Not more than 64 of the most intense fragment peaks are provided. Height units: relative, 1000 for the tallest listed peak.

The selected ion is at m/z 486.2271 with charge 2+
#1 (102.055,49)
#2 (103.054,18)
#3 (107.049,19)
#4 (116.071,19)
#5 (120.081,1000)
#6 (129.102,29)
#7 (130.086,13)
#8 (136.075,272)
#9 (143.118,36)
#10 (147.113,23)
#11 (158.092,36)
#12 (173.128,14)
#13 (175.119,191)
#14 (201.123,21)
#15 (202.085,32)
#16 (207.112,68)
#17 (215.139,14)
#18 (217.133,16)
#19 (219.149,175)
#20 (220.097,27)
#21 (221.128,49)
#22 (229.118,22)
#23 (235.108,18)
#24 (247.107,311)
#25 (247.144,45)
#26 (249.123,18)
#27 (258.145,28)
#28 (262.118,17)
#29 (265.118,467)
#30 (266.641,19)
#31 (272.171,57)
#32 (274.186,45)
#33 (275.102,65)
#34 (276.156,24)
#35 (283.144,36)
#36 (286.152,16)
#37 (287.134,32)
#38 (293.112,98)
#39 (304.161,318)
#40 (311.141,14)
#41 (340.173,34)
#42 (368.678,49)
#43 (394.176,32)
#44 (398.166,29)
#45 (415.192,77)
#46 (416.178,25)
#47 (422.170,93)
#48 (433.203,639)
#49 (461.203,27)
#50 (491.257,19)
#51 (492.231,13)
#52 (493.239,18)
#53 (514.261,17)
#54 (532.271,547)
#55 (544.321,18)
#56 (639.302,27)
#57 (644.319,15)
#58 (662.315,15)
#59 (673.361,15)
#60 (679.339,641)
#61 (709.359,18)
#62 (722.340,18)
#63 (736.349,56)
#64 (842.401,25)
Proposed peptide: EYFVEER
ID confidence: firm, 99%
Formula: C44H62N10O15
Intensity explained: 80%
Bonds covered: 6 of 6
Observed mass: 970.440 Da
Order not shown by the fragments: none
Annotation:
ion	m/z
y1	175.119
y2	304.161
y3	433.203
y4	532.271
y4^2	266.641
y5	679.339
y5^2	340.173
y6	842.401
b2	293.112
y1-NH3	158.092
y2-H2O	286.152
y2-NH3	287.134
y3-H2O	415.192
y3-NH3	416.178
y4-H2O	514.261
y5-NH3	662.315
b2-H2O	275.102
b3-H2O	422.170
a1	102.055
a2	265.118
int. VE-CO	201.123
int. FV-CO	219.149
int. VE	229.118
int. FV	247.144
int. YF-CO	283.144
int. YF	311.141
F immonium	120.081
Y immonium	136.075

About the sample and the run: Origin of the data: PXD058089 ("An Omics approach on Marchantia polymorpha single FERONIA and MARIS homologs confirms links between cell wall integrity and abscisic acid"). The specimen is from Marchantia polymorpha. Sample details: run type: fraction series; material: thallus with rhizoids; pooled conditions: Tak-1, Tak-2, Mpfer-1, Mpmri-1; extract: strong cation exchange fractionation; fraction: SCX fraction 6. Enzyme used for proteolysis: trypsin. Instrument used: Q Exactive Plus. Fragmentation used: HCD.